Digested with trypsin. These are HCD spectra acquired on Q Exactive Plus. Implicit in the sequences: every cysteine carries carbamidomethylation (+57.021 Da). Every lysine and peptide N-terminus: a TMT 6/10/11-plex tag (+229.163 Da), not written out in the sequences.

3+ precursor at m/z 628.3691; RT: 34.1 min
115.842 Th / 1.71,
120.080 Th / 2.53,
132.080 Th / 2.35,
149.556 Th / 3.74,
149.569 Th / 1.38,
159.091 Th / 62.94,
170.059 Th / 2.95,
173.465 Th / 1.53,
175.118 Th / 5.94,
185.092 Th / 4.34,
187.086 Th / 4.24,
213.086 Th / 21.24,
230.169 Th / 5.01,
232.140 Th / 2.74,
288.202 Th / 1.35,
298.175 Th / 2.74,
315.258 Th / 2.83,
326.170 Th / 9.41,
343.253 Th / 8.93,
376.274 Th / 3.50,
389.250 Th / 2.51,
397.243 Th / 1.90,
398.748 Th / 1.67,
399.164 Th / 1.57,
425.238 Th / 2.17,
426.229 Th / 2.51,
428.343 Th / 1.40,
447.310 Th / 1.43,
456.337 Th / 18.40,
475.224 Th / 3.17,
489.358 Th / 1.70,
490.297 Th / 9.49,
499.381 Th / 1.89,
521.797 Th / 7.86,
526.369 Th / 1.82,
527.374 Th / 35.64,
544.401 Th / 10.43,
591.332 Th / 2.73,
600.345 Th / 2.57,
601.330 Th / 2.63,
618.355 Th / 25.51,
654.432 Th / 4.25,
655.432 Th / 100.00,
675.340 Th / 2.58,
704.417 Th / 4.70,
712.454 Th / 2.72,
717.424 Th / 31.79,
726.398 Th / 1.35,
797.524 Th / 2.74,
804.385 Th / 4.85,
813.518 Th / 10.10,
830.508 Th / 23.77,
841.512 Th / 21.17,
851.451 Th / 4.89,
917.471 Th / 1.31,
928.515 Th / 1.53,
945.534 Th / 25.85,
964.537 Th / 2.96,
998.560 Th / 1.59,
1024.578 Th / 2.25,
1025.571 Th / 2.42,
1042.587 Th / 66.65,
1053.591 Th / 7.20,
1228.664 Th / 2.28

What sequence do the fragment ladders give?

The precursor ion at m/z 628.3691 carries charge 3+, so its neutral mass is 1882.085 Da.

y series (read from the C-terminus; start 19.018, water plus a proton):
y1 175.118: +156.100 = R
y2 288.202: +113.084 = L/I
y3 389.250: +101.048 = T
y4 490.297: +101.047 = T
y5 618.355: +128.058 = Q
y6 717.424: +99.069 = V
y7 830.508: +113.084 = L/I
y8 945.534: +115.026 = D
y9 1042.587: +97.053 = P
y10 1228.664: +186.077 = W
From the last y ion up to MH+: 654.43 = an unresolved gap

b series, reading in from the N-terminus, initial value a proton (1.007):
b1 343.253: +342.246 = L/I with the terminal +229.16
b2 456.337: +113.084 = L/I
b3 527.374: +71.037 = A
b4 655.432: +128.058 = Q
b5 841.512: +186.080 = W
b7 1053.591: +212.079 = perhaps D + P (order unknown)

Assigned peptide LLAQWPDIVQTTLR, theoretical mass 1882.088 Da. The steps do not tell L from I, so the letters chosen there are not shown by the ladders.

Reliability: firm
Peak annotations: 175.118 -> y1 | 288.202 -> y2 | 389.250 -> y3 | 490.297 -> y4 | 618.355 -> y5 | 717.424 -> y6 | 830.508 -> y7 | 945.534 -> y8 | 1042.587 -> y9 | 521.797 -> y9²⁺ | 1228.664 -> y10 | 343.253 -> b1 | 456.337 -> b2 | 527.374 -> b3 | 655.432 -> b4 | 841.512 -> b5 | 1053.591 -> b7 | 600.345 -> y5-H2O | 601.330 -> y5-NH3 | 928.515 -> y8-NH3 | 1024.578 -> y9-H2O | 315.258 -> a1 | 428.343 -> a2 | 499.381 -> a3 | 813.518 -> a5 | 185.092 -> PD-CO internal | 213.086 -> PD internal | 326.170 -> PDI internal | 399.164 -> WPD internal | 425.238 -> PDIV internal | 159.091 -> imm(W) | 230.169 -> intact tag